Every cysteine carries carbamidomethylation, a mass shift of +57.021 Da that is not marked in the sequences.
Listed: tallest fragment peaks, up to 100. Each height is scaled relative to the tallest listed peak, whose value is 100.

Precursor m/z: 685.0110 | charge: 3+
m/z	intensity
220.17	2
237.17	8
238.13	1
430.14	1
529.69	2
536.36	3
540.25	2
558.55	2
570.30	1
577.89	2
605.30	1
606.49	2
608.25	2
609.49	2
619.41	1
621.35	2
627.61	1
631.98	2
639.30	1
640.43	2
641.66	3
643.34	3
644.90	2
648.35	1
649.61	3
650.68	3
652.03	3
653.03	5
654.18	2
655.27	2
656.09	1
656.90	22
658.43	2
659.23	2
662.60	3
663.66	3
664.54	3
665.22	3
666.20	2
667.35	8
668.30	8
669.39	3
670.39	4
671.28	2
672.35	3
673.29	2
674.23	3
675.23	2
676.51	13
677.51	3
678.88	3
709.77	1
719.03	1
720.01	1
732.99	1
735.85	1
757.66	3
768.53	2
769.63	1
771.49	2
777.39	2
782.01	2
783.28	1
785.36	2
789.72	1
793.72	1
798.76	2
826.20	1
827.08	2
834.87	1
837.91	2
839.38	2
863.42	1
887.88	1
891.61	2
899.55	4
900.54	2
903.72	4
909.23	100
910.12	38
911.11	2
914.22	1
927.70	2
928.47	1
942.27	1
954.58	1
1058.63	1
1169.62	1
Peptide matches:
- VHPNSVHICAVAVEYETK (99%)
Formula: C90H141N25O28S
Theoretical neutral mass: 2052.0099 Da
Error: +0.6 ppm
Explained intensity: 33%
Backbone bonds with an ion: 5 of 17
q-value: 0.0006
Protein: NADPH--cytochrome P450 reductase (POR, A0A9L0S2P0)
Interpreted peaks: b2 = 237.17; b12++ = 643.34; b14++ = 757.66; y7 = 839.38; b16++ = 903.72; y16++ = 909.23

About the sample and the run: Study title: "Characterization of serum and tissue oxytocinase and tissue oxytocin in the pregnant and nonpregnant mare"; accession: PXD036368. Sample species: Equus caballus. Cleavage enzyme: trypsin. Spectra were acquired on Orbitrap Fusion. Fragments were measured at unit resolution, so match them within 0.5 m/z.